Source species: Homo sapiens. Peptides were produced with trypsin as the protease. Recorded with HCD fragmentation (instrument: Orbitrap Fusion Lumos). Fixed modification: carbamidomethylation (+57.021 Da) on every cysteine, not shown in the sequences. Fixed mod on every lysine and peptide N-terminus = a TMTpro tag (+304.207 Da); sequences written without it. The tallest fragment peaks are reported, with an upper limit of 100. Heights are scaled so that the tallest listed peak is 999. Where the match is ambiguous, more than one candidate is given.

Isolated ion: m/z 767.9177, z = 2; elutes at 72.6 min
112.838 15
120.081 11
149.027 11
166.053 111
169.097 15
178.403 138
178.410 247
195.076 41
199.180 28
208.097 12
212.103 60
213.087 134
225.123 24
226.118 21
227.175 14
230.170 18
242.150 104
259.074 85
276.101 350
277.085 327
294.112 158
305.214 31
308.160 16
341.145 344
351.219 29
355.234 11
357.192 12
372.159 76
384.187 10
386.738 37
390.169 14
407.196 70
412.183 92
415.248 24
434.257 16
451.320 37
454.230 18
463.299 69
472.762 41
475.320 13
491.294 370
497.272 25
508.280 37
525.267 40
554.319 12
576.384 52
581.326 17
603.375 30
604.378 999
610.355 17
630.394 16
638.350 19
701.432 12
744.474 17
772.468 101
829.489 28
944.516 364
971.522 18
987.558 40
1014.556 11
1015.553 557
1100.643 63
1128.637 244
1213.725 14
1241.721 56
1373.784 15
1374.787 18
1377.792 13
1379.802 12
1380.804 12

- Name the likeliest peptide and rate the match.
    WLPAGDALLQM(+15.99)	99%

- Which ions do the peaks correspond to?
  y1	166.053
PA internal	169.097
LL-CO internal	199.180
PAG internal	226.118
LL internal	227.175
LQ internal	242.150
y2-H2O	276.101
y2-NH3	277.085
y2	294.112
cleaved tag	305.214
PAGD internal	341.145
LLQ internal	355.234
y3-NH3	390.169
y3	407.196
PAGDA internal	412.183
a1	463.299
b1	491.294
PAGDAL internal	525.267
a2	576.384
b2	604.378
b3	701.432
a4	744.474
b4	772.468
b5	829.489
b6	944.516
a7	987.558
b7	1015.553
a8	1100.643
b8	1128.637
a9	1213.725
b9	1241.721

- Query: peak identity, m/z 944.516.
  Assignment for m/z 944.516: b6, i.e. the first 6 residues (WLPAGD), charge 1+.

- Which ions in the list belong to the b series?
  b1, b2, b3, b4, b5, b6, b7, b8 and b9.

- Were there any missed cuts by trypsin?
  There are none.

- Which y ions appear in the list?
  y1, y2 and y3.